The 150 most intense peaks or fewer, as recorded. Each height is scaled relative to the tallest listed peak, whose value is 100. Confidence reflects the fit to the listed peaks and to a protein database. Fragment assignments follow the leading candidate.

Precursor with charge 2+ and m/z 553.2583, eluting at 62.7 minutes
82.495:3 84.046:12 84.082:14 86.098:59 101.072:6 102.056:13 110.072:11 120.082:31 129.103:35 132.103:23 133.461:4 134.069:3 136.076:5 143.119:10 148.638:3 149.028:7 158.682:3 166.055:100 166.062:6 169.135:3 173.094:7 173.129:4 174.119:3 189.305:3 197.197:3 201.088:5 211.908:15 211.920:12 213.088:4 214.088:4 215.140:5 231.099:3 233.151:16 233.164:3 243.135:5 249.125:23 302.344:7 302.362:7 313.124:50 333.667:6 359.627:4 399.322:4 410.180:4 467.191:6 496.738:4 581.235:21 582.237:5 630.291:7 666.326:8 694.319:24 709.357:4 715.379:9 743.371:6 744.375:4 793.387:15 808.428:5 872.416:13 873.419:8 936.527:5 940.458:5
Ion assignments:
- 166.055: y1 +M(ox)
- 313.124: y2 +F
- 201.088: b2 +AE
- 467.191: b4 +EH
- 581.235: b5 +N
- 694.319: b6 +I
- 793.387: b7 +V
- 940.458: b8 +F
- 249.125: y2-CH4SO
- 173.094: a2
- 666.326: a6
- 84.046: immonium E-H2O
- 86.098: immonium L/I
- 102.056: immonium E
- 110.072: immonium H
- 120.082: immonium F
- 582.237: b5 isotope
Best match: AEEHNIVFM(ox)
Confidence: 99%
Modified residues: oxidation on M9 | Elemental formula: C48H72N12O16S | Error: +10.0 ppm | Matched intensity: 56% | Precursor neutral mass: 1104.502 Da | Order taken from the database: A1-E2, E3-H4

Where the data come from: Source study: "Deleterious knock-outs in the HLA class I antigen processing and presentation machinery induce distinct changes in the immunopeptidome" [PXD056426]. The sample comes from Homo sapiens. Conditions of this sample: strain: HAP1; material: cultured cells; extract: HLA class I immunopeptides (W6/32 immunoprecipitation). Take into account that no protease digestion was applied to these peptides. Instrument used: Q Exactive HF. Fragmentation used: HCD.